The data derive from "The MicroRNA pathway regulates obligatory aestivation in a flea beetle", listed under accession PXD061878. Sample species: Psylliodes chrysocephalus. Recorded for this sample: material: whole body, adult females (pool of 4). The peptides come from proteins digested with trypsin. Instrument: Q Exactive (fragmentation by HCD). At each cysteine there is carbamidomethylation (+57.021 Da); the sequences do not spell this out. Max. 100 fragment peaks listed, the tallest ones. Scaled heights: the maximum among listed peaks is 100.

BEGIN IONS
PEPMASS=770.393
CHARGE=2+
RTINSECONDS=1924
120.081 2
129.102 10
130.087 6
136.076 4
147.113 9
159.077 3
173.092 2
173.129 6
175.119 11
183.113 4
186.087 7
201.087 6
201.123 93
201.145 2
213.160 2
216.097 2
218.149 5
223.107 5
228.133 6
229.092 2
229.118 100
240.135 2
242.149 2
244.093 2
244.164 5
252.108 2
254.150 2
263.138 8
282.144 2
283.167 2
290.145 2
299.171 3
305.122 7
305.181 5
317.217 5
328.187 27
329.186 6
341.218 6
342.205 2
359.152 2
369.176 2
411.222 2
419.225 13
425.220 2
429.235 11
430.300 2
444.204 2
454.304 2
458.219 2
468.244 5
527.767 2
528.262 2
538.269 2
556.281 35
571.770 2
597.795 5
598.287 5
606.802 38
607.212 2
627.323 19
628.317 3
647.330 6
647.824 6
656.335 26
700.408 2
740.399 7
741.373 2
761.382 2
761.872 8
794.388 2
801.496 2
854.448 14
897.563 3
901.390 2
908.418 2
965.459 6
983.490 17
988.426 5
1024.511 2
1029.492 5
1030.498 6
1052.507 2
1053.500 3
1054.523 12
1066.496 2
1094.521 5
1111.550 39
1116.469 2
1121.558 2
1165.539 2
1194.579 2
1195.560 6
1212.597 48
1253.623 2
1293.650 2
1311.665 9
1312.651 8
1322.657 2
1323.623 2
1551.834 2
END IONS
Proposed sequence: DIVTGAENLAHNSAK (prob. 0.99)
Modified residues: none | Molecular formula: C64H106N20O24 | Calculated mass: 1538.7689 Da | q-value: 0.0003 | Source protein: Uncharacterized protein (PSYICH_LOCUS7382, A0A9P0GE83) | Species: Psylliodes chrysocephalus
Labelled peaks: y1-18 129.102, y1-17 130.087, y1 147.113, internal TG 159.077, internal AE-28 173.092, internal AE 201.087, a2 201.123, internal IV 213.160, internal EN-28 216.097, y2 218.149, internal NL 228.133, b2 229.118, internal EN 244.093, internal HN 252.108, internal NLA 299.171, y3 305.181, b3 328.187, b4-18 411.222, y4 419.225, b4 429.235, b5-18 468.244, y10(2+) 527.767, y5-18 538.269, y5 556.281, y12-18(2+) 597.795, y12-17(2+) 598.287, y12(2+) 606.802, y6 627.323, y13-18(2+) 647.330, y13-17(2+) 647.824, y13(2+) 656.335, y7 740.399, p-18(2+) 761.382, p-17(2+) 761.872, y8 854.448, y9 983.490, y10 1054.523, y11-17 1094.521, y11 1111.550, b11 1121.558, y12-18 1194.579, y12-17 1195.560, y12 1212.597, y13-18 1293.650, y13 1311.665